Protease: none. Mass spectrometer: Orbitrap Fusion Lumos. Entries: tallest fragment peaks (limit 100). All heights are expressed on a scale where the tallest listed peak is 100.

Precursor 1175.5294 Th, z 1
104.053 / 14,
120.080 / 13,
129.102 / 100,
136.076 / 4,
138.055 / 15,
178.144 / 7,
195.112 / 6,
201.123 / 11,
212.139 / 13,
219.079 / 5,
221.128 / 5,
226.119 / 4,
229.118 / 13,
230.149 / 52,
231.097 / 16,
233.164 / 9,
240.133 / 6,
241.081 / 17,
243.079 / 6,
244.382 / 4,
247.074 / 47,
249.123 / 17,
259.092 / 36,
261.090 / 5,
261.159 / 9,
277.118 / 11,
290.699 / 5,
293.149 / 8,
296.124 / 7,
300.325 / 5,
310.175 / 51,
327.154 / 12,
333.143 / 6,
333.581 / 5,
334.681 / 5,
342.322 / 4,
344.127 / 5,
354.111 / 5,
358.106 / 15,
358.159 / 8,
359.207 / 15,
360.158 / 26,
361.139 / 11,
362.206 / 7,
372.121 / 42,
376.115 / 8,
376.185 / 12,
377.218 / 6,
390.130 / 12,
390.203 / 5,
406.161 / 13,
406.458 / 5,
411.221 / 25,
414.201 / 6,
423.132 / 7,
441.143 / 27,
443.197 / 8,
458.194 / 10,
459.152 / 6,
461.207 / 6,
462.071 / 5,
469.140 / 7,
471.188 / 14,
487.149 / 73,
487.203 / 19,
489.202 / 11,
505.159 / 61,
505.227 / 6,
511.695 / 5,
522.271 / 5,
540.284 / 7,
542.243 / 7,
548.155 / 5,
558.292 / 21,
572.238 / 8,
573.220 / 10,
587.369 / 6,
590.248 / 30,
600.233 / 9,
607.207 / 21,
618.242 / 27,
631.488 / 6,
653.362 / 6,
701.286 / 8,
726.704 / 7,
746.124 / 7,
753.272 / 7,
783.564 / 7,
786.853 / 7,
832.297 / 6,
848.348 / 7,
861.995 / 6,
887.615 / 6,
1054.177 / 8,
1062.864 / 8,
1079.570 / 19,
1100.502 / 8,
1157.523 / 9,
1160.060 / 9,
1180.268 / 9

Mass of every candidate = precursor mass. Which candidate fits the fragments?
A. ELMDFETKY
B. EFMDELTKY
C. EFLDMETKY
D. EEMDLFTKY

EEMDLFTKY, choice D.

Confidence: 99%
Assigned peaks: 104.053 = M immonium, 120.080 = F immonium, 136.076 = Y immonium, 231.097 = a2, 259.092 = b2, 310.175 = y2, 358.106 = internal-EMD-H2O, 359.207 = internal-FTK-H2O, 360.158 = internal-MDL, 362.206 = internal-LFT, 376.115 = internal-EMD, 376.185 = internal-DLF, 377.218 = internal-FTK, 390.130 = b3, 411.221 = y3, 487.149 = b4-H2O, 489.202 = internal-EMDL, 505.159 = b4, 540.284 = y4-H2O, 558.292 = y4, 590.248 = a5, 600.233 = b5-H2O, 618.242 = b5, 653.362 = y5-H2O, 848.348 = b7-H2O, 1157.523 = precursor-H2O